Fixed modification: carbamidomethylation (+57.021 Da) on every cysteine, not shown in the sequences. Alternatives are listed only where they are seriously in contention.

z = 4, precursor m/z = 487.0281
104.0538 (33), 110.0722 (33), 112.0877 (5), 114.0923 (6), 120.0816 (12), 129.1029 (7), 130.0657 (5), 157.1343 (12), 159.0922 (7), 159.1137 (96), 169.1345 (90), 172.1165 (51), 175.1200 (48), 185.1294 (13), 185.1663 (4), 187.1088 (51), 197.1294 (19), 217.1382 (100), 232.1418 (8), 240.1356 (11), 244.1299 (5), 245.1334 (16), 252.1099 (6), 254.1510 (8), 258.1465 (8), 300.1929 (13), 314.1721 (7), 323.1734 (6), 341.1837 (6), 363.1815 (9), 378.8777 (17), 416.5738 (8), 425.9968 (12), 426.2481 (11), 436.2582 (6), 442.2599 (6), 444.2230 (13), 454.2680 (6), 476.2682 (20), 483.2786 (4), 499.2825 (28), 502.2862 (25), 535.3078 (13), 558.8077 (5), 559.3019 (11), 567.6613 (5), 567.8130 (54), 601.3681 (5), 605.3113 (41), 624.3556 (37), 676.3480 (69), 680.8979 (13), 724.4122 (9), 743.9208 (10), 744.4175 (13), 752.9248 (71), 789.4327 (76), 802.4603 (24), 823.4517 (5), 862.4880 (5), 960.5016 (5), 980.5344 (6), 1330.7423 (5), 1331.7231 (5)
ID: MLPVGSIIHNIGLRPGDR (confidence 99%)
PTMs: none | Formula: C85H145N27O23S | Error: +5.4 ppm | Matched intensity: 59% | Backbone bonds with an ion: 11 of 17 | Observed mass: 1944.083 Da | Order not shown by the fragments: M1-L2, I11-R14, P15-D17
Peak assignments:
104.0538 33 M immonium
110.0722 33 H immonium
112.0877 5 R-NH3 immonium
114.0923 6 ?
120.0816 12 ?
129.1029 7 ?
130.0657 5 ?
157.1343 12 ?
159.0922 7 ?
159.1137 96 ?
169.1345 90 internal PV-CO
172.1165 51 ?
175.1200 48 y1+
185.1294 13 ?
185.1663 4 ?
187.1088 51 ?
197.1294 19 internal PV
217.1382 100 a2+
232.1418 8 ?
240.1356 11 internal GSI-H2O
244.1299 5 internal VGS
245.1334 16 b2+
252.1099 6 internal HN
254.1510 8 internal PVG
258.1465 8 internal GSI
300.1929 13 ?
314.1721 7 ?
323.1734 6 ?
341.1837 6 internal PVGS
363.1815 9 ?
378.8777 17 y10+++
416.5738 8 y11+++
425.9968 12 y16++++
426.2481 11 y16++++ 13C
436.2582 6 ?
442.2599 6 y8++
444.2230 13 y4+
454.2680 6 y12+++
476.2682 20 ?
483.2786 4 y13+++
499.2825 28 y9++
502.2862 25 y14+++
535.3078 13 y15+++
558.8077 5 y10-H2O++
559.3019 11 y10-NH3++
567.6613 5 y16+++
567.8130 54 y10++
601.3681 5 ?
605.3113 41 ?
624.3556 37 y11++
676.3480 69 ?
680.8979 13 y12++
724.4122 9 y13++
743.9208 10 y14-H2O++
744.4175 13 y14-NH3++
752.9248 71 y14++
789.4327 76 ?
802.4603 24 y15++
823.4517 5 ?
862.4880 5 ?
960.5016 5 ?
980.5344 6 y9-NH3+
1330.7423 5 ?
1331.7231 5 ?

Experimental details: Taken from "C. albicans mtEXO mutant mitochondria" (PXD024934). The sample material stems from Candida albicans. Sample conditions: material: isolated mitochondria; extract: FASP trypsin digest. Enzymatic digestion was performed using trypsin. These are HCD spectra acquired on LTQ Orbitrap Elite.